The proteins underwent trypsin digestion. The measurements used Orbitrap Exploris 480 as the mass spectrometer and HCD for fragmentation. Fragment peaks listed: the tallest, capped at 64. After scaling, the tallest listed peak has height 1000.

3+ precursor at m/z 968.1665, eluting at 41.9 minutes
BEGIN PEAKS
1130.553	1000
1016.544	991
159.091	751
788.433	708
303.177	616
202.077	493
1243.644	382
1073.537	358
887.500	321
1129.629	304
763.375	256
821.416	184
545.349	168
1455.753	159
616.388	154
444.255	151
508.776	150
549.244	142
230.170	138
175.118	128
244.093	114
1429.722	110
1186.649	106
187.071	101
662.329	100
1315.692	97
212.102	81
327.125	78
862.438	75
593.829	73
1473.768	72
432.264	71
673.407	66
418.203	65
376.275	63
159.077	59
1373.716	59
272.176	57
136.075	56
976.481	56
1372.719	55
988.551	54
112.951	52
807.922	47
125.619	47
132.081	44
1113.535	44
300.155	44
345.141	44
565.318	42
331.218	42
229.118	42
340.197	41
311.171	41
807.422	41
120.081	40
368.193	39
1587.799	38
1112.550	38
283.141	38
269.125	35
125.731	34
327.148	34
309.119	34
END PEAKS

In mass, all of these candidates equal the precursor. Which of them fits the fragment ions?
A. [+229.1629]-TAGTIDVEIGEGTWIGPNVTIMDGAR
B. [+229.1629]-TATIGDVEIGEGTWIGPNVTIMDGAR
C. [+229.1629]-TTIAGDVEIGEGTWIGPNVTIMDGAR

Option C, [+229.1629]-TTIAGDVEIGEGTWIGPNVTIMDGAR. Looking at matched b and y ions, we get 23 for A, 24 for B and 26 for C.

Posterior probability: 99%
Fragment assignments: 1130.553 -> y(11), 1016.544 -> b(8), 159.091 -> imm W, 788.433 -> b(6), 303.177 -> y(3), 1243.644 -> y(12), 1073.537 -> y(10), 887.500 -> b(7), 1129.629 -> b(9), 763.375 -> y(7), 545.349 -> b(3), 1455.753 -> b(13)-H2O, 616.388 -> b(4), 549.244 -> y(5), 230.170 -> intact tag, 175.118 -> y(1), 244.093 -> internal AGD, 1429.722 -> y(13), 1186.649 -> b(10), 187.071 -> internal GE, 662.329 -> y(6), 1315.692 -> b(11), 212.102 -> internal PN, 862.438 -> y(8), 1473.768 -> b(13), 432.264 -> b(2), 673.407 -> b(5), 418.203 -> y(4), 159.077 -> internal GT, 1373.716 -> b(12) 13C, 976.481 -> y(9), 1372.719 -> b(12), 988.551 -> a(8), 1113.535 -> y(11)-NH3, 300.155 -> internal EIG, 345.141 -> internal GEGT, 331.218 -> b(1), 229.118 -> internal VE, 311.171 -> internal PNV, 368.193 -> internal GPNV, 1587.799 -> y(15), 1112.550 -> y(11)-H2O, 269.125 -> internal GPN